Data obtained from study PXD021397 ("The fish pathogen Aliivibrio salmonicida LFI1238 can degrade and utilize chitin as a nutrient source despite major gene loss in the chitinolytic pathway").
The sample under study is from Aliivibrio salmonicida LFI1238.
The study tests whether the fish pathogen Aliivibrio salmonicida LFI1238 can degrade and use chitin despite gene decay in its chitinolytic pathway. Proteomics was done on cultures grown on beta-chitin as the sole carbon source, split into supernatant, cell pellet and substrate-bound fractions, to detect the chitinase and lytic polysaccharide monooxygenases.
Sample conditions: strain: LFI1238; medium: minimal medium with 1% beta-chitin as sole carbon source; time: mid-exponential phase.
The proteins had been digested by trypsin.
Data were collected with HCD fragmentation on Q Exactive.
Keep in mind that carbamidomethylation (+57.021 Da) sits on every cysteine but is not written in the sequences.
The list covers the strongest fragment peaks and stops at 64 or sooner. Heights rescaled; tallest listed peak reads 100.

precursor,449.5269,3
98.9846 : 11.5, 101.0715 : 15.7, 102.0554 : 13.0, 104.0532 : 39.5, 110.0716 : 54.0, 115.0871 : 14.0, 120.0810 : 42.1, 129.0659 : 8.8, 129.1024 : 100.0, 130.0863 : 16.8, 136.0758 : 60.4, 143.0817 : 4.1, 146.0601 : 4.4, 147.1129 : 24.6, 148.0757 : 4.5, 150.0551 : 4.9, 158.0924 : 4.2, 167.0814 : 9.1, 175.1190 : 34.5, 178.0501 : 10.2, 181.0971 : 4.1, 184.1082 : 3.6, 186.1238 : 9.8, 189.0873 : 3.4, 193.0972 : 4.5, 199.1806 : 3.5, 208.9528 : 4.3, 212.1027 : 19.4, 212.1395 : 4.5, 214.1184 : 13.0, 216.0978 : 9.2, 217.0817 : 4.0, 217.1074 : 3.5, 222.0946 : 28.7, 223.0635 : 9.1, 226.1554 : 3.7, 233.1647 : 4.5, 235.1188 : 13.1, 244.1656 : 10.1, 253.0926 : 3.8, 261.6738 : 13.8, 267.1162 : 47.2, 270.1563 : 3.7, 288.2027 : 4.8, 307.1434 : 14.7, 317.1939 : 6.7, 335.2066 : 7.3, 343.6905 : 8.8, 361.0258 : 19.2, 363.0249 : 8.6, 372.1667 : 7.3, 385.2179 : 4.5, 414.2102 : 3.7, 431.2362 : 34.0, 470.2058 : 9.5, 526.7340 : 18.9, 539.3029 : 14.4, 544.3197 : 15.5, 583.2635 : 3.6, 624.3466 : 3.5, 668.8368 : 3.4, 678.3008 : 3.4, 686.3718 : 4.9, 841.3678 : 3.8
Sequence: MYPNYAHYCK (prob. 99%)
Formula: C61H83N15O16S2
Calculated monoisotopic mass: 1345.5584 Da
Bond coverage: 6 of 9
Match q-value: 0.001
Protein: Uncharacterized protein (VSAL_I2848, B6ENB4)
Species: Aliivibrio salmonicida
Neutral mass: 1345.559 Da
Annotation: 104.0532 = M immonium, 110.0716 = H immonium, 129.1024 = y1-H2O, 130.0863 = y1-NH3, 136.0758 = Y immonium, 147.1129 = y1, 267.1162 = a2, 307.1434 = y2, 372.1667 = internal YAH, 470.2058 = y3, 526.7340 = y8²⁺, 583.2635 = internal PNYAH, 678.3008 = y5, 841.3678 = y6